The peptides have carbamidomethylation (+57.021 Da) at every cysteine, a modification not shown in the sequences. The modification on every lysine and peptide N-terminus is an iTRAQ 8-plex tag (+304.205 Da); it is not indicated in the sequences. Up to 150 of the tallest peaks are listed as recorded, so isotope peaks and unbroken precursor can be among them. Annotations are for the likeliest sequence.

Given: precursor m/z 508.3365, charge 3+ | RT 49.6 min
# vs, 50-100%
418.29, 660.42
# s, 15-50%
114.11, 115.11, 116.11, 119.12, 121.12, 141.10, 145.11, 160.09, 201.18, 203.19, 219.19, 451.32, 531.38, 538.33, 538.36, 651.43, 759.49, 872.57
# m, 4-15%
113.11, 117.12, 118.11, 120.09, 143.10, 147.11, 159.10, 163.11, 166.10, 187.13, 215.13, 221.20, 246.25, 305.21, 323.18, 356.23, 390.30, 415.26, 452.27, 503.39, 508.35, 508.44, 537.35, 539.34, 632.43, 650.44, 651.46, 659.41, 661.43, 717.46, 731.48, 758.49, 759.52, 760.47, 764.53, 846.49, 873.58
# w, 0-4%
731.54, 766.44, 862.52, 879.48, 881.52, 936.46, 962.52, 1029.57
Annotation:
- 113.11: tag reporter
- 114.11: tag reporter
- 115.11: tag reporter
- 116.11: tag reporter
- 117.12: tag reporter
- 118.11: tag reporter
- 119.12: tag reporter
- 121.12: tag reporter
- 390.30: a1
- 418.29: b1
- 451.32: y1
- 503.39: a2
- 531.38: b2
- 538.36: y2
- 632.43: a3
- 651.43: y3
- 660.42: b3
- 759.49: b4
- 764.53: y4
- 872.57: b5
- 873.58: b5 M+1
Rank 1: LLEVLISK (prob. 0.99)
Molecular formula: C57[13C]14H127N15[15N]2O18
Calculated monoisotopic mass: 1521.9955 Da
Error: -5.2 ppm
Order not shown by the fragments: none

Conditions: Organism: Mus musculus. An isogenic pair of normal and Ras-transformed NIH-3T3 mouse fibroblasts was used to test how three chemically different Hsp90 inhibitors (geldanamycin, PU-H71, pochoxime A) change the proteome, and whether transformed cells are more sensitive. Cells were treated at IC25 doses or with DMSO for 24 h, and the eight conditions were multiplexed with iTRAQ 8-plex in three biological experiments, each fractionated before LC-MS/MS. The sample: material: cultured fibroblast cells; time: 24 h treatment; medium: DMEM with 10% fetal bovine serum; mixed in run: normal NIH-3T3 and Ras-transformed NIH-3T3 cells treated with vehicle (DMSO), geldanamycin, PU-H71 or pochoxime A. Cleaved with trypsin. MS instrument: TripleTOF 5600.